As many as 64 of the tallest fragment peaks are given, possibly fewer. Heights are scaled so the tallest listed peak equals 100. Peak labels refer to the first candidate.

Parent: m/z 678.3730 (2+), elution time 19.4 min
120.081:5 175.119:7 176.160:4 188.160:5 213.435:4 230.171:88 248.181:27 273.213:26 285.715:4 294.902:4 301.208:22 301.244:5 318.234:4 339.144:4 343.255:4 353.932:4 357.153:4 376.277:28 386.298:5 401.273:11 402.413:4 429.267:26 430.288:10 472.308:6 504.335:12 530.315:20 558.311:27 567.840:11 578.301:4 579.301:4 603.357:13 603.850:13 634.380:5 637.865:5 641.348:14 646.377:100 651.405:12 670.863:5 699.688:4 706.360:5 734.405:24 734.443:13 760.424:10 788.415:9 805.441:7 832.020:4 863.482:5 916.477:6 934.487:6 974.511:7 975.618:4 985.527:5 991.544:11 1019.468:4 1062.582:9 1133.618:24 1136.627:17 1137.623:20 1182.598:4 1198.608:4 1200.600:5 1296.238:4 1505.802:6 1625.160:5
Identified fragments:
120.08: imm. F
230.17: cleaved tag
273.21: a1
301.21: b1
376.28: y1
401.27: a2
429.27: b2
504.34: y2
530.32: a3
558.31: b3
634.38: y3-NH3
641.35: b4-CH4SO
646.38: precursor-CH4SO^2
651.41: y3
734.44: y4-CH4SO
788.42: b5-CH4SO
863.48: y5-CH4SO
916.48: b6-CH4SO
991.54: y6-CH4SO
Candidate sequences:
* (tmt)-AQEM(ox)FQK(tmt)	0.98
Theoretical neutral mass: 1354.7321 Da
Cleavages seen: 6 of 6
Measured neutral mass: 1354.731 Da
Order not shown by the fragments: none

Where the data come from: Sample from Rattus norvegicus. The sample: material: whole brain. Digestion: trypsin. Recorded with HCD fragmentation (instrument: Orbitrap Fusion).